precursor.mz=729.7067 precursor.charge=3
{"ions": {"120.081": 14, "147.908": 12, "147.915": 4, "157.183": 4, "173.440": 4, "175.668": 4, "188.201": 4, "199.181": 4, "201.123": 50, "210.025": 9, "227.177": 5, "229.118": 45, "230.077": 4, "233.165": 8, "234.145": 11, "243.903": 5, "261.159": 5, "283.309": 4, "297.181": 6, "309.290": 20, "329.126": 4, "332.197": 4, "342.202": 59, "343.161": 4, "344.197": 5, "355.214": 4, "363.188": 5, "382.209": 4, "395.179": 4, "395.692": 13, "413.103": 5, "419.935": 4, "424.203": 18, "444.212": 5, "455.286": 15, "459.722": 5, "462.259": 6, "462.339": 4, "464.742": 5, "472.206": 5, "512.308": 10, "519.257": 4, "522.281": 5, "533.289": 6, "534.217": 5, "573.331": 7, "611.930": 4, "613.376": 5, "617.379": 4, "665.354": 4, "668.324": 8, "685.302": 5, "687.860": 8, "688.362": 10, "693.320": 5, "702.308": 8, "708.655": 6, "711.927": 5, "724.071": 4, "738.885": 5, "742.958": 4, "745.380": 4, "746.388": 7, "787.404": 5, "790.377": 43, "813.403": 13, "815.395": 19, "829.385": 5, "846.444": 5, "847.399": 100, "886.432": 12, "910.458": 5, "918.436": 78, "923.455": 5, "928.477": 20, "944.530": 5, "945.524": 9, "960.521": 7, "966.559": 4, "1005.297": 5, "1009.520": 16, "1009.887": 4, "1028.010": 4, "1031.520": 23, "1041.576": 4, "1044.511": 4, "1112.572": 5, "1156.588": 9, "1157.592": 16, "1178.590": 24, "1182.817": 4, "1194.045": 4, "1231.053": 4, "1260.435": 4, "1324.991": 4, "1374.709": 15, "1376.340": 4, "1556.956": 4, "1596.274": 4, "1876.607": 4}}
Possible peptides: {"DIIIGGDEPVFIAGPC[Carbamidomethyl]AVESK": "99%"}
Modifications: carbamidomethylation on C16
Theoretical neutral mass: 2186.0929 Da
Error: +2.4 ppm
Share of listed intensity explained: 63%
Cleavages seen: 16 of 20
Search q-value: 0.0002
Taxon: Dehalococcoides mccartyi
Peaks accounted for: 847.399 y8, 918.436 y9, 342.202 b3, 201.123 a2, 229.118 b2, 790.377 y7, 1178.590 y11, 1031.520 y10, 424.203 y8++, 1009.520 b10, 1374.709 y13, 455.286 b4, 120.081 imm. F, 395.692 y7++, 813.403 b8, 234.145 y2, 688.362 y13++ 13C, 512.308 b5, 1156.588 b11, 233.165 int(FI-CO), 687.860 y13++, 462.259 y4, 533.289 y5, 363.188 y3, 459.722 y9++, 261.159 int(FI), 344.197 int(PVF), 227.177 int(II), 693.320 y6, 910.458 b9, 923.455 y18++, 829.385 y8-H2O, 199.181 int(II-CO), 329.126 int(PC[Carbamidomethyl]A), 343.161 int(IGGD), 230.077 int(GGD), 332.197 int(FIA)

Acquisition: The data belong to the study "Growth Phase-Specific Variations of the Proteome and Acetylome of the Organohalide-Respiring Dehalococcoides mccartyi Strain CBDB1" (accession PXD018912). The specimen is from Dehalococcoides mccartyi CBDB1. The study examines how the proteome and the lysine acetylome of the organohalide-respiring bacterium Dehalococcoides mccartyi strain CBDB1 change across growth phases when it grows on 1,2,3-trichlorobenzene. Triplicate cultures were harvested in exponential and stationary phase. A second experiment also covered the inoculum and a control culture without electron acceptor, alongside transcript quantification of reductive dehalogenase genes. Protein cleavage by trypsin.